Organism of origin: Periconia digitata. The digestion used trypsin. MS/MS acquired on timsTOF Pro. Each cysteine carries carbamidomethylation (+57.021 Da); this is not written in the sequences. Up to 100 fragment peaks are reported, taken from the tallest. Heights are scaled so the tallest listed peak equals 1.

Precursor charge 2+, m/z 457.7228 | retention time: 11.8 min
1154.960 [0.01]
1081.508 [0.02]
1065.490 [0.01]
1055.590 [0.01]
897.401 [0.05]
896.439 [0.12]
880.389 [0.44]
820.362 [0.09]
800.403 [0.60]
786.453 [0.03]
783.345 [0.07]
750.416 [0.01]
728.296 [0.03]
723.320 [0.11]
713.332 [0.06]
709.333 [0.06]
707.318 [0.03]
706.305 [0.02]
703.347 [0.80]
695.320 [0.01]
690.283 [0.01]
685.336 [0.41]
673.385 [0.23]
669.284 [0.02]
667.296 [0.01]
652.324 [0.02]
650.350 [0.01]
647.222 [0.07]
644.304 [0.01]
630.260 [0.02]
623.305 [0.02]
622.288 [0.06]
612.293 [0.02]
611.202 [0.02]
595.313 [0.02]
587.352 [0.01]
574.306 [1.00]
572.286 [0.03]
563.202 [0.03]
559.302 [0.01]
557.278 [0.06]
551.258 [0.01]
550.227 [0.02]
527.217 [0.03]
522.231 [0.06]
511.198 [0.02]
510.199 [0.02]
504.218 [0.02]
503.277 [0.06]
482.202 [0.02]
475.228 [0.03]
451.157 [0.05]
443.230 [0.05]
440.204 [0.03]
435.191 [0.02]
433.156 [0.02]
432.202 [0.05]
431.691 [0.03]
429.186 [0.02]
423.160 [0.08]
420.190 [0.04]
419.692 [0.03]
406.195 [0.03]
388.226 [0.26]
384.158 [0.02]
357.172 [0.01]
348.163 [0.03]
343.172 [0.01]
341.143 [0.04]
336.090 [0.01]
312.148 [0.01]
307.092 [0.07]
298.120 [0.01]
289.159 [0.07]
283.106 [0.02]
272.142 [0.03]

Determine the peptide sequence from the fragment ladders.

Precursor m/z = 457.7228, charge = 2+, neutral mass = 913.431 Da.

y fragments, read from the C-terminus, starting with one water and one proton (19.018):
y2 289.159: +270.141 = a gap that may be N + R (this step gives no order)
y3 388.226: +99.067 = V
y4 574.306: +186.080 = W
y5 703.347: +129.041 = E
y6 800.403: +97.056 = P
Final y -> MH+: 114.04 = N

b ions read from the N-terminal end; the starting point is a proton (1.007):
b ion 341.143: +340.136 = an unread stretch
b ion 527.217: +186.074 = W
The gap from the last b ion to the whole peptide (MH+, less water) is 369.21, which corresponds to an unread stretch

Putting the steps together: NPEWV<270.141>. This is not a full sequence.

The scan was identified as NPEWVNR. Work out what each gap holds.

270.141 = NR (calculated 270.144)
Whole peptide: calculated 913.441 Da, measured 913.431.

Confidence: very high
Assigned peaks: 289.159 y(2), 341.143 b(3), 343.172 y(5)-18^2, 388.226 y(3), 510.199 b(4)-17, 527.217 b(4), 557.278 y(4)-17, 574.306 y(4), 685.336 y(5)-18, 703.347 y(5), 800.403 y(6)